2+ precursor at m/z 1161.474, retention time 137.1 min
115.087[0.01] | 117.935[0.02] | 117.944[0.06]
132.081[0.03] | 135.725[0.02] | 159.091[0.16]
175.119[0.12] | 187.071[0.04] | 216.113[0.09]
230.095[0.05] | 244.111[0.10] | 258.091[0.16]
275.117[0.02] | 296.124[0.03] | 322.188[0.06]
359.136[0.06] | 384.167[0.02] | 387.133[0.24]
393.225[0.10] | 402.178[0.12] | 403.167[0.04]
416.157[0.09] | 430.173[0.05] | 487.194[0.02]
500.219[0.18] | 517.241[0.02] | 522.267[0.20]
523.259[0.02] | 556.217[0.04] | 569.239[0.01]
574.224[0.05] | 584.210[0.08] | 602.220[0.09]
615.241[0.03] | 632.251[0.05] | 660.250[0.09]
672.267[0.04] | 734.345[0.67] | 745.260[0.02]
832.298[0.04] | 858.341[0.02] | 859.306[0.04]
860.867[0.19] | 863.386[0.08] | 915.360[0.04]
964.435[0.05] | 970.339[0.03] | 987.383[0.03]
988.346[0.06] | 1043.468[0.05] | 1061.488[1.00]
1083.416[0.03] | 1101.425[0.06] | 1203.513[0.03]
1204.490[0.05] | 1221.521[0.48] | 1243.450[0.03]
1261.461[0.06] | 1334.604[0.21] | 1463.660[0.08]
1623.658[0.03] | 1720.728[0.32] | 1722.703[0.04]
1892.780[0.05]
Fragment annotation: immonium W 159.091, y1 175.119, b2 187.071, internal PC[+57.0215]-CO 230.095, internal PC[+57.0215] 258.091, y2 322.188, internal WGD 359.136, internal PC[+57.0215]E 387.133, y3 393.225, a4 402.178, internal C[+57.0215]EL 403.167, internal GWGD 416.157, b4 430.173, b5 487.194, internal PC[+57.0215]EL 500.219, y4 522.267, a6 574.224, b6-H2O 584.210, b6 602.220, internal PC[+57.0215]ELC[+57.0215] 660.250, y6 734.345, b8 859.306, y14++ 860.867, y7 863.386, y8 964.435, b9-H2O 970.339, b9 988.346, y9 1061.488, b10-H2O 1083.416, b10 1101.425, y10-H2O 1203.513, y10-NH3 1204.490, y10 1221.521, b11-H2O 1243.450, b11 1261.461, y11 1334.604, y14 1720.728, y16 1892.780
Proposed sequence: GEGWGDPC[+57.0215]ELC[+57.0215]PTEPDEAFR (confidence 0.99)
Share of listed intensity explained: 85% | Cleavages seen: 15 of 19 | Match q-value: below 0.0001 | Protein match: Fibrillin-1 (FBN1, P35555) | Position in protein: 2089-2108 | Taxon: Homo sapiens

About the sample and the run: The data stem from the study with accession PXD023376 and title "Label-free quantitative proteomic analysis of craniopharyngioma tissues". Species: Homo sapiens. Proteins were subjected to digestion with trypsin. Acquisition: HCD on Q Exactive Plus.